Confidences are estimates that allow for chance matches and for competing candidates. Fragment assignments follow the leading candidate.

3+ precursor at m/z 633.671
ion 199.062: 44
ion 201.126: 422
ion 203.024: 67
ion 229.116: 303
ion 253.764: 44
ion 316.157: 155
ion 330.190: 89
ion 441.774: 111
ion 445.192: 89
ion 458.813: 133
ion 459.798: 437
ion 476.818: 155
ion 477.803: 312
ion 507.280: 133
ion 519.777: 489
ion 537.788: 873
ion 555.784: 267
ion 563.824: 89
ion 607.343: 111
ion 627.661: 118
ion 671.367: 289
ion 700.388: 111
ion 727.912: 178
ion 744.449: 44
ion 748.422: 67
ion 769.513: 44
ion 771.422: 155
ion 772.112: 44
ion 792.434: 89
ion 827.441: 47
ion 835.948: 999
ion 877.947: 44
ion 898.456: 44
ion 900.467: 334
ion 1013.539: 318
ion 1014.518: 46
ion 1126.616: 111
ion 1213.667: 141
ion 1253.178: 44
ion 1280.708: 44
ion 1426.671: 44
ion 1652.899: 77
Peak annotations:
201.126,a(2)+
229.116,b(2)+
445.192,b(4)+
507.280,y(8)++
563.824,y(9)++
607.343,y(10)++
627.661,precursor-H2O+++
671.367,y(11)++
700.388,y(5)+
727.912,y(12)++
771.422,y(6)+
792.434,y(13)++
827.441,y(14)-NH3++
835.948,y(14)++
900.467,y(7)+
1013.539,y(8)+
1126.616,y(9)+
1213.667,y(10)+
1652.899,y(14)-H2O+
Best match: DLSELQSLIEAHFIQR
Estimated probability: 0.99
Mods: none | Calculated mass: 1897.9898 Da | Neutral mass: 1897.991 Da | Residues the ladder does not order: D1-L2, H12-R16

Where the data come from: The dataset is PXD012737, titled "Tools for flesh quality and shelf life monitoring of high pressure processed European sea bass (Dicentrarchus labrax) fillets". Source species: Dicentrarchus labrax. Sample details: run type: pooled QC. Protease used: trypsin. Instrument for these spectra: TripleTOF 5600.